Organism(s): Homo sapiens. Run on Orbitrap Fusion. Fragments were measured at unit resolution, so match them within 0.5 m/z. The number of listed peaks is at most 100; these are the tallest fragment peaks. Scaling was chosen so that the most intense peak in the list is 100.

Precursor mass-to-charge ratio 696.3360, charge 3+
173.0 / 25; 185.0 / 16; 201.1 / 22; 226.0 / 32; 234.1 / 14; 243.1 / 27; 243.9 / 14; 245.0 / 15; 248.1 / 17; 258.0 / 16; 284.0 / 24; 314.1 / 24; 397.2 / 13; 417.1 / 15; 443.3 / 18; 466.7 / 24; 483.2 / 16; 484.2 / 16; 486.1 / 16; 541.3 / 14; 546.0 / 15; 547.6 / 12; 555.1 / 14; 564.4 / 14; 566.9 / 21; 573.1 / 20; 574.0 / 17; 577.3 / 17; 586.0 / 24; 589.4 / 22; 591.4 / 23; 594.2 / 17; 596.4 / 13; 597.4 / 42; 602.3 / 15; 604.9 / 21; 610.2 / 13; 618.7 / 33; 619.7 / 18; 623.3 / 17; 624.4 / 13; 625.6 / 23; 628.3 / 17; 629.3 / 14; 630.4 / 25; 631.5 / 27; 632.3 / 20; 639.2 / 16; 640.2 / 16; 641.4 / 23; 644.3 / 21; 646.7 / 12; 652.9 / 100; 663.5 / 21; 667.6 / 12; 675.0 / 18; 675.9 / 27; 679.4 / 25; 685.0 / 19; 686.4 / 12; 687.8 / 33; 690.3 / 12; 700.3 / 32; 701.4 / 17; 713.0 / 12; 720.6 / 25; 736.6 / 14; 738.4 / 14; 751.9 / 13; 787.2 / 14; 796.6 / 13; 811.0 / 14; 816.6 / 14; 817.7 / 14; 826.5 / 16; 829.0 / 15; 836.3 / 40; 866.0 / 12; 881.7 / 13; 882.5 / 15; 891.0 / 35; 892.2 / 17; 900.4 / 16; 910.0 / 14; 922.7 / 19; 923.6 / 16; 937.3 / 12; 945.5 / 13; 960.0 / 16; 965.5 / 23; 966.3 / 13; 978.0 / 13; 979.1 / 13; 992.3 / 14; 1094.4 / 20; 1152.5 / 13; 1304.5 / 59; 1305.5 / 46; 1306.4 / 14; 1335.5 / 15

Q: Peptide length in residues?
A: It contains 16 residues.

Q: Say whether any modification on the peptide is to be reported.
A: The answer is yes: oxidation on M5, a heavy SILAC label on K6, a heavy SILAC label on K11 and a heavy SILAC label on R16.

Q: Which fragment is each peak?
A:
185.0  y1 +R[Label:13C(6)15N(4)]
314.1  y2 +E
700.3  y5 +QEE
836.3  y6 +K[Label:13C(6)15N(2)]
965.5  y7 +E
1094.4  y8 +E
1304.5  y10 +PL
652.9  y10^2
243.1  b2 +NQ
226.0  b2-NH3
483.2  b4-NH3 or y7^2
701.4  y5 isotope
966.3  y7 isotope
1305.5  y10 isotope

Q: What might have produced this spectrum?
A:
1) NQEQM[Oxidation]K[Label:13C(6)15N(2)]PLEEK[Label:13C(6)15N(2)]QEEER[Label:13C(6)15N(4)] (confidence 0.99)

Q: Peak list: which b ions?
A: b2.

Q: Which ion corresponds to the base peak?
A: The signal at m/z 652.9 is annotated y10^2: the last 10 residues (PLEEKQEEER), charge 2+.

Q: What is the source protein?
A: 26S proteasome regulatory subunit 4 (PSMC1, P62191), residues 81 to 96.